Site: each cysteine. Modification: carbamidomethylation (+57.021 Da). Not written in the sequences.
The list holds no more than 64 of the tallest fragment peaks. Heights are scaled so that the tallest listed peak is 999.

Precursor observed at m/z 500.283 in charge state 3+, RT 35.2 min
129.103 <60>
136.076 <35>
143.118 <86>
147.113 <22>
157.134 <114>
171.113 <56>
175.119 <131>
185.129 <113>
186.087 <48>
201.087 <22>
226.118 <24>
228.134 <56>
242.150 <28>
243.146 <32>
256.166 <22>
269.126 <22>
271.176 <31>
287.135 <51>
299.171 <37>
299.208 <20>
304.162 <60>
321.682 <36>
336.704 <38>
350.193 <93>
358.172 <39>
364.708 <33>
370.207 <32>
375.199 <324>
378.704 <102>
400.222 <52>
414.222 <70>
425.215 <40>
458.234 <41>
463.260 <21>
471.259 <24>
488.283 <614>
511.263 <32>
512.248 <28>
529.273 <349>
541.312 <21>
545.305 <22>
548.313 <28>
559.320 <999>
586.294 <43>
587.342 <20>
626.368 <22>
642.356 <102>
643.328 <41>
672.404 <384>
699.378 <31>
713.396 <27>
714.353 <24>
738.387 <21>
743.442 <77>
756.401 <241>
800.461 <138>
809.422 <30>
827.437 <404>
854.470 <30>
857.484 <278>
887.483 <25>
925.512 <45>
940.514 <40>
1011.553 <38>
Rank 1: NKGSAALGGALALAER
Probability: 95%
Chemical formula: C63H111N21O21 | Theoretical neutral mass: 1497.8263 Da | Backbone bonds with an ion: 12 of 15 | Neutral mass: 1497.827 Da
What each peak is: {"143.118": "int LG-CO", "157.134": "int AL-CO", "171.113": "int LG", "175.119": "y1", "185.129": "int AL", "186.087": "int GGA", "201.087": "int AE", "226.118": "b2-NH3", "228.134": "int LGG", "242.150": "int ALG", "243.146": "b2", "256.166": "int AAL", "287.135": "y2-NH3", "299.171": "int ALGG", "304.162": "y2", "321.682": "b7++", "336.704": "y6++", "350.193": "b8++", "358.172": "y3-NH3", "375.199": "y3", "378.704": "b9++", "414.222": "b10++", "458.234": "b5", "471.259": "y4-NH3", "488.283": "y4", "511.263": "b6-H2O", "512.248": "b6-NH3", "529.273": "b6", "541.312": "y5-H2O", "548.313": "y12-NH3++", "559.320": "y5", "642.356": "b7", "672.404": "y6", "699.378": "b8", "738.387": "b9-H2O", "743.442": "y7", "756.401": "b9", "800.461": "y8", "809.422": "b10-H2O", "827.437": "b10", "857.484": "y9", "940.514": "b11", "1011.553": "b12"}

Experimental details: Sample details: run type: standard. How were the ions fragmented? By HCD. Sample: chemically synthesised peptides.